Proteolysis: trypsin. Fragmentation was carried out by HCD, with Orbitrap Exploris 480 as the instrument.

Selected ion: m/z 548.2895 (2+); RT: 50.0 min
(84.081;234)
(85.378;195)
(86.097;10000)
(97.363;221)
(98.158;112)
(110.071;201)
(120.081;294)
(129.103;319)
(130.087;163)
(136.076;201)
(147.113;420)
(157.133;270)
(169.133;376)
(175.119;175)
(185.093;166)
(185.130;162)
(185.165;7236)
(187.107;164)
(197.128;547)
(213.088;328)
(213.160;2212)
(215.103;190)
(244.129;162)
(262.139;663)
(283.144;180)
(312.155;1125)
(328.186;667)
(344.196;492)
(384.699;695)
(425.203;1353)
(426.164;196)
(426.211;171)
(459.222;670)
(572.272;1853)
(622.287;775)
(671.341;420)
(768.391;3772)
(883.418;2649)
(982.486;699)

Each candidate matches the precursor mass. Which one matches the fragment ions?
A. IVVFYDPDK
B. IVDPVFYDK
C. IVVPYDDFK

IVDPVFYDK, labeled B.

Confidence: 0.99
Identified fragments:
84.08 → imm(K-NH3)
86.10 → imm(L/I)
120.08 → imm(F)
129.10 → y1-H2O
130.09 → y1-NH3
136.08 → imm(Y)
147.11 → y1
169.13 → internal PV-CO
185.09 → internal DP-CO
185.17 → a2
187.11 → internal VD-CO
197.13 → internal PV
213.09 → internal DP
213.16 → b2
215.10 → internal VD
244.13 → y2-H2O
262.14 → y2
312.16 → internal VDP
328.19 → b3
344.20 → internal PVF
384.70 → y6++
425.20 → y3
426.16 → internal FYD
459.22 → internal DPVF
572.27 → y4
622.29 → internal PVFYD
671.34 → y5
768.39 → y6
883.42 → y7
982.49 → y8